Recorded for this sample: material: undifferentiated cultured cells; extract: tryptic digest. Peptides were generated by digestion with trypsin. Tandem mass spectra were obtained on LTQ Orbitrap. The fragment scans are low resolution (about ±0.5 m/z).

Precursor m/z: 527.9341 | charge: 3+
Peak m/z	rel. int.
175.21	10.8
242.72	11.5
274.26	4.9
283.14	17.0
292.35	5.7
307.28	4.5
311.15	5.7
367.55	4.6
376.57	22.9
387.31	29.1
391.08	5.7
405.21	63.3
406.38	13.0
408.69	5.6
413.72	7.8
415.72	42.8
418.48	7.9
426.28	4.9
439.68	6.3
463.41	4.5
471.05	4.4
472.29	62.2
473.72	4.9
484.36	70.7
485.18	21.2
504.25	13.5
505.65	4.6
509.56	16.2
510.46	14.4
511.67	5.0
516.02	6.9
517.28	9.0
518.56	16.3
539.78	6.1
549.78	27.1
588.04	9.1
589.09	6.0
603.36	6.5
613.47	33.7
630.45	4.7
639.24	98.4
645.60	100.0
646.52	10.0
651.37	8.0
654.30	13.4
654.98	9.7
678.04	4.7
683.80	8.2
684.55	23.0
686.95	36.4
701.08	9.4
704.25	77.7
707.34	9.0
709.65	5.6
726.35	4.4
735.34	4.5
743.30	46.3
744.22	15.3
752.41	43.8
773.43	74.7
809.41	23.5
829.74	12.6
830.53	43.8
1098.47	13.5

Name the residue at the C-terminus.
R, arginine.

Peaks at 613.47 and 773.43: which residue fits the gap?
The gap comes to 159.96. The residue that fits is cysteine (C) with carbamidomethylation, residue mass 160.03.

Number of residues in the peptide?
It contains 14 residues.

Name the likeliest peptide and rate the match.
1. HMAAVEIGC[Carbamidomethyl]EPIVR (prob. 99%)

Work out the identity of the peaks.
175.21 y1+
242.72 y4++
274.26 y2+
307.28 y5++
376.57 b7++
387.31 y3+
405.21 b8++
415.72 y7++
463.41 y8-H2O++
472.29 y8++
484.36 y4+
549.78 b10++
613.47 y5+
639.24 b6+
654.98 b12++
704.25 b13++
752.41 b7+
773.43 y6+
809.41 b8+
830.53 y7+
1098.47 b10+

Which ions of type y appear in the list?
y1, y2, y3, y4, y5, y6, y7 and y8.

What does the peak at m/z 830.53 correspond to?
The identity of the m/z 830.53 peak is y7+: the last 7 residues (GCEPIVR), charge 1+.

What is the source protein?
Transcription elongation factor spt6 (OsJ_19048, B9FKX6), residues 566 to 579.